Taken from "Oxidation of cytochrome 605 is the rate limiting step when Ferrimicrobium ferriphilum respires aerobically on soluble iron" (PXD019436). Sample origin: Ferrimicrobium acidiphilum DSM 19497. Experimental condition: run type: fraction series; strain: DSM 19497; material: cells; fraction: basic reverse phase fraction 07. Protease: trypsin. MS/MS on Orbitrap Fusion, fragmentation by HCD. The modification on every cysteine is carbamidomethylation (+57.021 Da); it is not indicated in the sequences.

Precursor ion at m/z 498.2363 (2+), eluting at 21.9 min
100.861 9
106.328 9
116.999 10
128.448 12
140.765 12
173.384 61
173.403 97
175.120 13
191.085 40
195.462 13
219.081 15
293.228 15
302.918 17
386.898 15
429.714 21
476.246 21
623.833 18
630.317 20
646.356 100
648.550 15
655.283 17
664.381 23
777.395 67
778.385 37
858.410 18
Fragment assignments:
175.120 y(1)
191.085 a(2)
219.081 b(2)
476.246 y(4)
646.356 y(6)
777.395 y(7)
Sequence: M(ox)AMGLATER
Probability correct: 0.99
Modifications: oxidation on M1
Molecular formula: C39H70N12O14S2
Calculated mass: 994.4576 Da
Mass error: +0.5 ppm
Matched intensity: 37%
Cleavages seen: 4 of 8
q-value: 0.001
Organism: Ferrimicrobium acidiphilum
Precursor neutral mass: 994.458 Da
Order not shown by the fragments: M1-A2, G4-L5, A6-E8